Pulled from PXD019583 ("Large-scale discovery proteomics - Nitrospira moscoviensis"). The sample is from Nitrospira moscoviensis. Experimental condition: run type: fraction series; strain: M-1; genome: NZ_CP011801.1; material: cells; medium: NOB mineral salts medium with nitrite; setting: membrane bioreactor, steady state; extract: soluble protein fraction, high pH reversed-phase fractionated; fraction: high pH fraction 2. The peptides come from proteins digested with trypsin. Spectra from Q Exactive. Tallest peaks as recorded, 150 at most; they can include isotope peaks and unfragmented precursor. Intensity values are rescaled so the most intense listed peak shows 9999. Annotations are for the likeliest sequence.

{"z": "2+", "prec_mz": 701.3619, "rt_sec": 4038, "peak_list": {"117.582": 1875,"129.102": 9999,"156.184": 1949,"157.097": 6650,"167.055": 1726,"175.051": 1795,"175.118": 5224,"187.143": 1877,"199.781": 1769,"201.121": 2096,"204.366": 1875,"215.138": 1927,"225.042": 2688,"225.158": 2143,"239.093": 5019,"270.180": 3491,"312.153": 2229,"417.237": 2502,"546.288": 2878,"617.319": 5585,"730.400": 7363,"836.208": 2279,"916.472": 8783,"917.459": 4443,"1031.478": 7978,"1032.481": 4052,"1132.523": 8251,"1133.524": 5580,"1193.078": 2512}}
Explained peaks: 175.118 is y1 +R, 417.237 is y3 +LE, 546.288 is y4 +E, 617.319 is y5 +A, 730.400 is y6 +I, 916.472 is y8 +GE, 1031.478 is y9 +D, 1132.523 is y10 +T, 157.097 is b2 +GV, 270.180 is b3 +L, 129.102 is a2, 187.143 is int. LT-CO, 215.138 is int. LT, 1032.481 is y9 iso1, 1133.524 is y10 iso1
Proposed sequence: GVLTDGEIAELER
Confidence: 99%
Backbone bonds with an ion: 9 of 12 | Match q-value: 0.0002 | Organism: Nitrospira moscoviensis | Order not fixed by the main ion series: G1-V2, G6-E7, L11-E12